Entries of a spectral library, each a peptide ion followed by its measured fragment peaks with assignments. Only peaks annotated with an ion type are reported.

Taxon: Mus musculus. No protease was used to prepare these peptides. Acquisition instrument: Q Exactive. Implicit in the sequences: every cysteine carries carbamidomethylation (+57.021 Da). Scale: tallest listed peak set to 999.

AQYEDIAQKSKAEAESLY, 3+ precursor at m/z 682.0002
102.055(77) immonium E
136.075(759) immonium Y
172.108(34) a2
173.092(27) int AE-CO
173.128(99) int SL-CO
182.081(999) y1
183.075(298) b2-NH3
200.103(858) b2
201.086(82) int AE
201.123(110) int SL
229.119(35) int DI
265.117(64) int YE-CO
293.112(128) int YE
295.165(96) y2
313.185(29) int IAQ
363.165(129) b3
408.139(236) int YED
493.228(34) y4-H2O
521.221(34) int YEDI
607.234(65) b5
667.330(27) b12++
676.331(29) precursor-NH3+++
720.320(146) b6
731.864(32) b13++
767.879(29) y14-H2O++
832.407(105) y15-H2O++
875.417(101) b16++
914.443(33) y16-NH3++
922.938(41) y16++
1125.565(72) y10
1731.812(140) b16-H2O
1844.868(287) y16
P(correct): 99%

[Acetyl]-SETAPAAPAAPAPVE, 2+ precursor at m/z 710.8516
102.054(52) a1
130.050(45) b1
141.102(22) int AP-CO
148.061(26) y1
169.097(123) int AP
169.133(207) int PV-CO
197.128(286) int PV
240.134(287) int APA
241.081(132) b2-H2O
247.129(44) y2
259.092(54) b2
266.150(50) int PAP
311.172(98) int APAA
326.172(22) y3-H2O
332.146(14) a3
337.185(62) int PAAP
342.129(999) b3-H2O
344.181(686) y3
360.139(160) b3
365.217(63) int PAPV
408.223(350) int PAAPA
413.167(564) b4-H2O
415.220(31) y4
431.178(183) b4
479.261(366) int PAAPAA
512.272(375) y5
528.235(27) b5
583.308(56) y6
599.268(20) b6
670.302(19) b7
751.397(168) y8
822.426(25) y9
990.531(196) y11
P(correct): 99%

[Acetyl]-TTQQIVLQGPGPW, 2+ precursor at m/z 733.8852
101.071(74) immonium Q
127.086(47) int GP-CO
155.080(91) int GP
212.103(63) int GPG
227.101(92) b2-H2O
230.114(234) int TQ
257.124(74) int QQ
302.148(999) y2
309.154(66) int GPGP
358.173(134) int TQQ
373.172(132) b3
456.222(343) y4
483.218(102) b4-H2O
501.227(519) b4
513.247(616) y5
614.311(352) b5
713.379(98) b6
754.384(95) y7
P(correct): 99%

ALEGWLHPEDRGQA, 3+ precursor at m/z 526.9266
101.071(22) immonium Q
102.055(127) immonium E
110.072(432) immonium H
157.134(883) a2
159.092(164) immonium W
185.129(193) b2
215.139(56) int LE-CO
243.134(33) int LE
244.108(58) int GW
251.150(131) int LH
373.149(65) int EGW
386.682(43) y7++
431.237(37) y4
455.213(225) y8++
546.265(60) y5
772.360(999) y7
909.420(225) y8
1022.501(35) y9
1265.600(297) y11
1376.646(359) y12-H2O
1394.641(586) y12
P(correct): 99%